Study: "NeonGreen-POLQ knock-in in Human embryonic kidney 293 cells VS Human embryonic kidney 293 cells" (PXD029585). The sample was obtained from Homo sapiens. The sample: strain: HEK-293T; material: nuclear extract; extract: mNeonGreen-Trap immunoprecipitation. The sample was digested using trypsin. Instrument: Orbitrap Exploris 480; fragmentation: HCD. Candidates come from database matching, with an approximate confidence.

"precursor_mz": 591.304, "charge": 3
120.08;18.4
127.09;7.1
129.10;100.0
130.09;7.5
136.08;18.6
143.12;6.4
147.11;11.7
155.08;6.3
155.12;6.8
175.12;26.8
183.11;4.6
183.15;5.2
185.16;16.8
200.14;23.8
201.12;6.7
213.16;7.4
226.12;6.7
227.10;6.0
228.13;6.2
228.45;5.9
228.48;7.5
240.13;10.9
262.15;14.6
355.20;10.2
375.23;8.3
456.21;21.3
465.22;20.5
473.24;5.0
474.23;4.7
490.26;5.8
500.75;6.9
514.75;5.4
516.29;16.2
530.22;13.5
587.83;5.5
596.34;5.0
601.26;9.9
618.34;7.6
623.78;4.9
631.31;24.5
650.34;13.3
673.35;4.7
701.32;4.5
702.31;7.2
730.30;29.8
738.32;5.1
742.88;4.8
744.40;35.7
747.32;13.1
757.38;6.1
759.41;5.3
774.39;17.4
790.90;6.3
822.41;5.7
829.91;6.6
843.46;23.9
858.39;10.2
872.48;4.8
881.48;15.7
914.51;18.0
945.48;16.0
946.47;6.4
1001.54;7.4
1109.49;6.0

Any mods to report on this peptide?
Negative.

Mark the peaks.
[(175.12, "y1+ +R"), (516.29, "y4+ +LNN"), (631.31, "y5+ +D"), (744.40, "y6+ +I"), (843.46, "y7+ +V"), (914.51, "y8+ +A"), (530.22, "b4+"), (601.26, "b5+ +A"), (730.30, "b6+ +E"), (858.39, "b7+ +K"), (465.22, "b8++ +A"), (514.75, "b9++ +V"), (456.21, "b8-H2O++"), (702.31, "a6+")]

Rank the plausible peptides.
1) REEDAEKAVIDLNNR, high, 99%

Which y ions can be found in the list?
y1, y4, y5, y6, y7 and y8.